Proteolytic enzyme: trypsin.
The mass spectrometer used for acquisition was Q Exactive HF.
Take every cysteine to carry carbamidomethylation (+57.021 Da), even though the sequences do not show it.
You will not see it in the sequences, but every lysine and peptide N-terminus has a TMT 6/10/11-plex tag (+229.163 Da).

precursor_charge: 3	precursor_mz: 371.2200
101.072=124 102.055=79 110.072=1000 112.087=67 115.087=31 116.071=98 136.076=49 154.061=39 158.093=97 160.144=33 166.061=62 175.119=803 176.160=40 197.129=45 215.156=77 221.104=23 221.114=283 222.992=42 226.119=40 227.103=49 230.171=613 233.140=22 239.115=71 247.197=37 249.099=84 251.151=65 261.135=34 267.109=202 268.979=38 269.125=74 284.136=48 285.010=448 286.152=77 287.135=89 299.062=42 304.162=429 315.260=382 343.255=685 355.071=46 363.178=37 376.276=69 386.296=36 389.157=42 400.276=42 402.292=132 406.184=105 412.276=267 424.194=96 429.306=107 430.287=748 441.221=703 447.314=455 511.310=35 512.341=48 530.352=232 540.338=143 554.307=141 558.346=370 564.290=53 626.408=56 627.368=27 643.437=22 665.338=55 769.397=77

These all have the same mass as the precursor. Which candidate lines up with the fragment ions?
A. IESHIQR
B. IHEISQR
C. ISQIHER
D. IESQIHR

The answer is C.

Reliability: 99%
Ion assignments: 175.119 is y1; 304.162 is y2; 441.221 is y3; 221.114 is y3^2; 554.307 is y4; 769.397 is y6; 343.255 is b1; 430.287 is b2; 558.346 is b3; 158.093 is y1-NH3; 286.152 is y2-H2O; 287.135 is y2-NH3; 424.194 is y3-NH3; 665.338 is y5-NH3; 412.276 is b2-H2O; 540.338 is b3-H2O; 315.260 is a1; 402.292 is a2; 530.352 is a3; 239.115 is internal HE-CO; 249.099 is internal HE-H2O; 251.151 is internal IH; 267.109 is internal HE; 101.072 is immonium Q; 102.055 is immonium E; 110.072 is immonium H; 112.087 is immonium R-NH3; 230.171 is cleaved tag